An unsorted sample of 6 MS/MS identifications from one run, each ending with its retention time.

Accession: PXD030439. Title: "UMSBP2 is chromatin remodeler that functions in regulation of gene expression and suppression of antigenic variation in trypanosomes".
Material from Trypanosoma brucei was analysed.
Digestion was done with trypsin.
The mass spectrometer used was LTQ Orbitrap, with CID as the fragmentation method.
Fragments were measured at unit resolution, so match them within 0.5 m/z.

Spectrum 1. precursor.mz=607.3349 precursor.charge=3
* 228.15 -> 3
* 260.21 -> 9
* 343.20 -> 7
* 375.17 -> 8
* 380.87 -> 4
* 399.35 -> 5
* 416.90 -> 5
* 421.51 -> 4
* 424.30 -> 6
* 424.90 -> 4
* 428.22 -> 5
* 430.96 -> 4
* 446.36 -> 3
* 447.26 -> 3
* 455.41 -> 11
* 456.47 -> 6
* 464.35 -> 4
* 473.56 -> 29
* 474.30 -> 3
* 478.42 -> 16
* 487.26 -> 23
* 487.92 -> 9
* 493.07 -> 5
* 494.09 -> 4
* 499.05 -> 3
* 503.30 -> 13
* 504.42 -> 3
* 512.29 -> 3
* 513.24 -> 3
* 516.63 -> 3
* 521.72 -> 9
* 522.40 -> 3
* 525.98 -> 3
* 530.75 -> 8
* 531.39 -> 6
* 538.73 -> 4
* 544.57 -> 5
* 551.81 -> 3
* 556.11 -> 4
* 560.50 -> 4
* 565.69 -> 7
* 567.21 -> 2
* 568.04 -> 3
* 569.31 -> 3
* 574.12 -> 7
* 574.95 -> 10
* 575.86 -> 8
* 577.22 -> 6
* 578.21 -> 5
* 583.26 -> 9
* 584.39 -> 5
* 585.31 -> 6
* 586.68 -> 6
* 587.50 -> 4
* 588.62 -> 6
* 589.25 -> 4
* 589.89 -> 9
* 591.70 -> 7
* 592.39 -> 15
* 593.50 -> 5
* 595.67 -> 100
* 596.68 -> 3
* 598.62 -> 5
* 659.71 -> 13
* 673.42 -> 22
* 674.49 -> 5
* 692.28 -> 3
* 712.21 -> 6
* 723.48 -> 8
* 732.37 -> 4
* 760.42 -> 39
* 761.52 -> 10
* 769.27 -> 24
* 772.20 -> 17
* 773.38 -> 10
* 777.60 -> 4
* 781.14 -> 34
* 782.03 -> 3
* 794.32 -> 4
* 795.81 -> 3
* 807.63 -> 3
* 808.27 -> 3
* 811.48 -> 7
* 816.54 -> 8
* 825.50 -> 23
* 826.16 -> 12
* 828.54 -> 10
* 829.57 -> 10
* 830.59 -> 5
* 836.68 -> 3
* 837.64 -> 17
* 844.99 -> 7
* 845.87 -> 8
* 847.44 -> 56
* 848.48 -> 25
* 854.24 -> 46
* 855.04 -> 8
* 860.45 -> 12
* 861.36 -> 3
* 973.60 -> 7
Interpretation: IGLDKVM(ox)SLSSAVQDIK (99%)
Peak labels: 260.21: y2, 375.17: y3, 503.30: y4, 673.42: y6, 760.42: y7, 847.44: y8, 769.27: y14++, 825.50: y15++, 854.24: y16++, 860.45: b8, 973.60: b9, 487.26: b9++, 530.75: b10++, 659.71: b13++, 723.48: b14++, 781.14: b15++, 837.64: b16++, 478.42: b9-H2O++, 828.54: b16-H2O++, 504.42: y4 iso1, 674.49: y6 iso1, 761.52: y7 iso1, 848.48: y8 iso1, 861.36: b8 iso1
Recorded at 32.7 min

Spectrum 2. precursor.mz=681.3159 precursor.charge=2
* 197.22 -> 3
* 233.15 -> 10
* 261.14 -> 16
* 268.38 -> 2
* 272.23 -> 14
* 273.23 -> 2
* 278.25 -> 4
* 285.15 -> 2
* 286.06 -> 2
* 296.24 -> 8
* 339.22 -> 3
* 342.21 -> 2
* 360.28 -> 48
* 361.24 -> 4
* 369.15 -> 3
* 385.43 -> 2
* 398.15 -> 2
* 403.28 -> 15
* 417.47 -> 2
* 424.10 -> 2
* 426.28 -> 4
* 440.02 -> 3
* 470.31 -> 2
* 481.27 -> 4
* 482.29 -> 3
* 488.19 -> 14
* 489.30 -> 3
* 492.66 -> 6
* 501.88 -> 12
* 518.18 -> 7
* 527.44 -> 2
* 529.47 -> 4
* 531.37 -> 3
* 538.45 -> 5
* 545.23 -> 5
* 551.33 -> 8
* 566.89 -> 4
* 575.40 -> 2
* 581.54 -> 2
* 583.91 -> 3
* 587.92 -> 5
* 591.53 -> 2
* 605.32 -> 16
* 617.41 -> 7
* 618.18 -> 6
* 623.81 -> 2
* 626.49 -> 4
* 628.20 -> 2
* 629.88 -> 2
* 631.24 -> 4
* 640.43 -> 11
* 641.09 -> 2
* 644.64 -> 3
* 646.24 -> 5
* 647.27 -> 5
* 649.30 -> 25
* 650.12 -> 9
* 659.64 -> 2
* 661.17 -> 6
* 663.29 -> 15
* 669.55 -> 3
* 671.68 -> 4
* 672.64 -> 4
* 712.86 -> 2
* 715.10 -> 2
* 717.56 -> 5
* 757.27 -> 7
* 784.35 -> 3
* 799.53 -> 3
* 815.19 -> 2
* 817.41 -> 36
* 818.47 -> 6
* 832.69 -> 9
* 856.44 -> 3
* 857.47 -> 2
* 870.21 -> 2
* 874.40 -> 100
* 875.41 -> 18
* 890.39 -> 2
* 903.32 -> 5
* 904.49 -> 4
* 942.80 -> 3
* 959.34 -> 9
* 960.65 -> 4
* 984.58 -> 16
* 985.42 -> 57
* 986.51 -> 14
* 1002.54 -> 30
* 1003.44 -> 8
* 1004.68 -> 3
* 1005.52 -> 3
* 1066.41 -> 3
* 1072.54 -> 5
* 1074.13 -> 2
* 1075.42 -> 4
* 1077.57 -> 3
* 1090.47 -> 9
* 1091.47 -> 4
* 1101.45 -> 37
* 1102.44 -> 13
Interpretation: M(ox)IVQGPDSDMPR (99%)
Peak labels: 272.23: y2, 403.28: y3, 518.18: y4, 605.32: y5, 817.41: y7, 874.40: y8, 1002.54: y9, 501.88: y9++, 1101.45: y10, 261.14: b2, 360.28: b3, 488.19: b4, 545.23: b5, 959.34: b9, 1090.47: b10, 856.44: y8-H2O, 985.42: y9-NH3, 342.21: b3-H2O, 470.31: b4-H2O, 1072.54: b10-H2O, 233.15: a2, 361.24: b3 iso1, 489.30: b4 iso1, 818.47: y7 iso1, 875.41: y8 iso1, 986.51: y9-NH3 iso1, 1003.44: y9 iso1, 1091.47: b10 iso1, 1102.44: y10 iso1
Recorded at 22.6 min

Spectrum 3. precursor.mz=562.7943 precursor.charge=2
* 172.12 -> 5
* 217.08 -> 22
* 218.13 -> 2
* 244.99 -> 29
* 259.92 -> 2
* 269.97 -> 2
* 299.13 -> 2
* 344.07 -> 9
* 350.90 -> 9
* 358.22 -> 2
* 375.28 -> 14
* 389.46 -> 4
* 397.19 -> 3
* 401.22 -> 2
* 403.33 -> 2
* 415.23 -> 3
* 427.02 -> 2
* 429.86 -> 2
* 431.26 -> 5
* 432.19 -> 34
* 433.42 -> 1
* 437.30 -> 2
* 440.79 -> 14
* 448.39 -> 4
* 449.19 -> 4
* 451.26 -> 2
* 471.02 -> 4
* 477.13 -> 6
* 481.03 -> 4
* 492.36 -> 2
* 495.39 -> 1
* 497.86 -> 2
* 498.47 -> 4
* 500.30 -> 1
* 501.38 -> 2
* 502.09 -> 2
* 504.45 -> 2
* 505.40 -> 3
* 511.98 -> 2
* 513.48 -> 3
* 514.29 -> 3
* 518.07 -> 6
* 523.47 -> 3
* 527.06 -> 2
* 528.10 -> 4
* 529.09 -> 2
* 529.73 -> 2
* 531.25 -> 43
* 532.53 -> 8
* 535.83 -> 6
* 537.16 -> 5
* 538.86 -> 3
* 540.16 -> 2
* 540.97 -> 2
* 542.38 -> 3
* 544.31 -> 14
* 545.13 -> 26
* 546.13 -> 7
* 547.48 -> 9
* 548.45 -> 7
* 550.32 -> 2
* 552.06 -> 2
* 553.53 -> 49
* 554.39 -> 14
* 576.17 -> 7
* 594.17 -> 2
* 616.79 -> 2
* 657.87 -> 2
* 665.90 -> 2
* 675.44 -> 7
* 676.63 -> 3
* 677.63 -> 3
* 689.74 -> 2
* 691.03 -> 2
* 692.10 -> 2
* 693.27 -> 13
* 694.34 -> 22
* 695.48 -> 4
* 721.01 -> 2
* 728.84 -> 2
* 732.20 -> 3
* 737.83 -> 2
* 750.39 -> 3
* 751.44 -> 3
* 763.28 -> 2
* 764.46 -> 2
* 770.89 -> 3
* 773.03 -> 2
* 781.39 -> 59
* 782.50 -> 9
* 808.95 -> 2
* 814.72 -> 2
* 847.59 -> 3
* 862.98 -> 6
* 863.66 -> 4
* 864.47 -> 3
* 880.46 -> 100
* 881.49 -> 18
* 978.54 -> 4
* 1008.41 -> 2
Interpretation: MIVSYVGNNK (99%)
Peak labels: 375.28: y3, 432.19: y4, 531.25: y5, 694.34: y6, 781.39: y7, 880.46: y8, 440.79: y8++, 244.99: b2, 344.07: b3, 431.26: b4, 693.27: b6, 750.39: b7, 978.54: b9, 415.23: y4-NH3, 576.17: b5-H2O, 217.08: a2, 553.53: prec-H2O++, 695.48: y6 iso1, 782.50: y7 iso1, 881.49: y8 iso1
Recorded at 24.0 min

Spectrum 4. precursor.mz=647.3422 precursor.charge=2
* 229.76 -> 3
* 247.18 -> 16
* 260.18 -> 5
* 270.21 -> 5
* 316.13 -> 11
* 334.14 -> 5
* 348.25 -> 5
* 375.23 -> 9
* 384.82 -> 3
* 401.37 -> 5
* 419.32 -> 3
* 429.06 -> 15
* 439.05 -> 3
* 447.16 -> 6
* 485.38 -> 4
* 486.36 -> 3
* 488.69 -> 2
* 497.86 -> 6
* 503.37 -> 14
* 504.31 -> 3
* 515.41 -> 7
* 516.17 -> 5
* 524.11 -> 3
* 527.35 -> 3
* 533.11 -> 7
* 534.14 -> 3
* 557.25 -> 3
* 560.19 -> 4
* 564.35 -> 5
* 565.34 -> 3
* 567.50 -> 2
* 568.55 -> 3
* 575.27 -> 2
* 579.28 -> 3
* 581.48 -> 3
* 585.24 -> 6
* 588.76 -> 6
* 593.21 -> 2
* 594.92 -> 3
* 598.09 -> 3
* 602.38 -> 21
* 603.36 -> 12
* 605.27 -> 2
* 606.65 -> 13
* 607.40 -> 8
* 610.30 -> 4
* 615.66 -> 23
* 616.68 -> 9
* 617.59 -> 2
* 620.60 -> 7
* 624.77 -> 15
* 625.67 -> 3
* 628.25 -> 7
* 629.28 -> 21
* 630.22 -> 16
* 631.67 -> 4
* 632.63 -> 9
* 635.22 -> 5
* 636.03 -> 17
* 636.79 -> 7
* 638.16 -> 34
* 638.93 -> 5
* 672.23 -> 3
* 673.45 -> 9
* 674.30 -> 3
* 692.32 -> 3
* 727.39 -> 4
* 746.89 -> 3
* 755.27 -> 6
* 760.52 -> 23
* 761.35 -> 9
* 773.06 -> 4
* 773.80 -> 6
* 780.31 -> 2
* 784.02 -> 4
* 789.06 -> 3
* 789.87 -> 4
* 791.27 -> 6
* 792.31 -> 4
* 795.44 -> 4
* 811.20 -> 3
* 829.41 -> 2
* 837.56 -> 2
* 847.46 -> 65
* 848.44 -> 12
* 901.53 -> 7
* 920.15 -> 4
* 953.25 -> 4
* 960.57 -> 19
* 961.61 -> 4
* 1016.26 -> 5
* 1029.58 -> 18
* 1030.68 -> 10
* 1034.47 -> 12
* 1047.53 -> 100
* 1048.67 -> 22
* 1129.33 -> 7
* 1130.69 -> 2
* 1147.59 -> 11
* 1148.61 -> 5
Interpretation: VM(ox)SLSSAVQDIK (99%)
Peak labels: 260.18: y2, 375.23: y3, 503.37: y4, 602.38: y5, 673.45: y6, 760.52: y7, 847.46: y8, 960.57: y9, 1047.53: y10, 247.18: b2, 334.14: b3, 692.32: b7, 1034.47: b10, 1147.59: b11, 1029.58: y10-H2O, 316.13: b3-H2O, 901.53: b9-H2O, 419.32: a4, 638.16: prec-H2O++, 504.31: y4 iso1, 761.35: y7 iso1, 848.44: y8 iso1, 961.61: y9 iso1, 1030.68: y10-H2O iso1, 1048.67: y10 iso1, 1148.61: b11 iso1
Recorded at 27.8 min

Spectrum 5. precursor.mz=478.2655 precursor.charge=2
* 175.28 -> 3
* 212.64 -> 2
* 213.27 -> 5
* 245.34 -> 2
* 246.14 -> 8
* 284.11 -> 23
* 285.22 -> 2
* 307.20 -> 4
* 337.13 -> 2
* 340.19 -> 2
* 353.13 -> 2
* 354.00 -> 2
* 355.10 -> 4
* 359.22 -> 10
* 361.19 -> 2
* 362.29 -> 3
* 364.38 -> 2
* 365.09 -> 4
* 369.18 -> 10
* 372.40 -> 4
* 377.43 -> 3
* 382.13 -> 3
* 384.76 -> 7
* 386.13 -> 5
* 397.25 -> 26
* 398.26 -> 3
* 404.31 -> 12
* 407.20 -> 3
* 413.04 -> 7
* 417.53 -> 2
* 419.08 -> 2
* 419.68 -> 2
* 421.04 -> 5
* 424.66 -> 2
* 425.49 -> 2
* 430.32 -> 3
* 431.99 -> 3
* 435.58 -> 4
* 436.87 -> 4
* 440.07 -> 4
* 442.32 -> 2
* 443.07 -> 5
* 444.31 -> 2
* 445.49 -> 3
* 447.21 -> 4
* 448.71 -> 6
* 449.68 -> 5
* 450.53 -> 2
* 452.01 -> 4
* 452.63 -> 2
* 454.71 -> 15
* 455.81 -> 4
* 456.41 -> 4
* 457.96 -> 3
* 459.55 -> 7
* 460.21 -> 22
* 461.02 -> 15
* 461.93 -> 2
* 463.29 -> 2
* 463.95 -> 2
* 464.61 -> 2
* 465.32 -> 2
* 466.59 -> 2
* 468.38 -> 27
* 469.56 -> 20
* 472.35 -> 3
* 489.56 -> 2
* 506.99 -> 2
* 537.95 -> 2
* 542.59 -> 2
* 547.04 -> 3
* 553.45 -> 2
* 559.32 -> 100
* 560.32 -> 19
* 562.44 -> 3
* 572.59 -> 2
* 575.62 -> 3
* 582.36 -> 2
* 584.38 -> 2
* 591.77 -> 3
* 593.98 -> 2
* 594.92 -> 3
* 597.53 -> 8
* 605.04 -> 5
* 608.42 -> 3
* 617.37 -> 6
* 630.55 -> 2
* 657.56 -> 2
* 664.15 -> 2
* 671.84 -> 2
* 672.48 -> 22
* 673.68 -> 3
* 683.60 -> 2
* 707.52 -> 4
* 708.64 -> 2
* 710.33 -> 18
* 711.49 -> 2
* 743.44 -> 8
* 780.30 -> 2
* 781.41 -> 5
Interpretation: DPALAELAR (99%)
Peak labels: 246.14: y2, 359.22: y3, 559.32: y5, 672.48: y6, 743.44: y7, 284.11: b3, 397.25: b4, 468.38: b5, 710.33: b7, 781.41: b8, 369.18: a4, 398.26: b4 iso1, 560.32: y5 iso1, 673.68: y6 iso1, 711.49: b7 iso1
Recorded at 27.3 min

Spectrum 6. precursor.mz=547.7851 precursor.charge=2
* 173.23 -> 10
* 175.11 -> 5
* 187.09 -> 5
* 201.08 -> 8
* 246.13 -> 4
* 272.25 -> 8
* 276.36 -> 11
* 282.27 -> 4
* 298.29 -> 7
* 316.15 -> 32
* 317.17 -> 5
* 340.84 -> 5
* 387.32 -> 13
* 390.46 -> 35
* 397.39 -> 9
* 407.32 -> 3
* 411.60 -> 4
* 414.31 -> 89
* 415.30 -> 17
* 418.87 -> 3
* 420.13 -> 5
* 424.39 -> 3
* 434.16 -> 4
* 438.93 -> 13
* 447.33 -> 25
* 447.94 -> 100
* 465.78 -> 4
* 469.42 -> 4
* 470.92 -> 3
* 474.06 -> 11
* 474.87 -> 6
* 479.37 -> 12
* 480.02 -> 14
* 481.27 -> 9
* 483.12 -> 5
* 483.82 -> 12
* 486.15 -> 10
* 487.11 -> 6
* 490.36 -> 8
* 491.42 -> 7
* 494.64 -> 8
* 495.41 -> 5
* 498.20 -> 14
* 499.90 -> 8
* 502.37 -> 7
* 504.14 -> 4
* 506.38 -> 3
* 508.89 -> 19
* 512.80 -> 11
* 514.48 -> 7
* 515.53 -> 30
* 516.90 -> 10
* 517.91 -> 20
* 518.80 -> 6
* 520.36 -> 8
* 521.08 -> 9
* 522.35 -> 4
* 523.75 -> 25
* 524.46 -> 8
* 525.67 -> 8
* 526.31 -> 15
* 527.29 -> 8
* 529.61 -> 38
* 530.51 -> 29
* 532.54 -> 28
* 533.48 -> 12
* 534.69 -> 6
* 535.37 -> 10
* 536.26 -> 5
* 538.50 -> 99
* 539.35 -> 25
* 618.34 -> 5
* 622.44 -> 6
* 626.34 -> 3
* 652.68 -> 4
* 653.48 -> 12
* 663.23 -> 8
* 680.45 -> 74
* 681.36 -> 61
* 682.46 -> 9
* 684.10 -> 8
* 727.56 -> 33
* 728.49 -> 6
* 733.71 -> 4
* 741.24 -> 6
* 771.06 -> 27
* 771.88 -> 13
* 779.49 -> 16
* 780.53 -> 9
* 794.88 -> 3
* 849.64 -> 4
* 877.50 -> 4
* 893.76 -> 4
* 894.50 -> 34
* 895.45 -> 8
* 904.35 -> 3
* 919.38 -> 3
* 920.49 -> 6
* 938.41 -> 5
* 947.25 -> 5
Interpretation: SLDVEHPAAR (99%)
Peak labels: 175.11: y1, 246.13: y2, 414.31: y4, 276.36: y5++, 680.45: y6, 779.49: y7, 390.46: y7++, 894.50: y8, 447.94: y8++, 201.08: b2, 316.15: b3, 415.30: b4, 920.49: b9, 877.50: y8-NH3, 298.29: b3-H2O, 526.31: b5-H2O, 173.23: a2, 387.32: a4, 538.50: prec-H2O++, 780.53: y7 iso1, 895.45: y8 iso1
Recorded at 18.6 min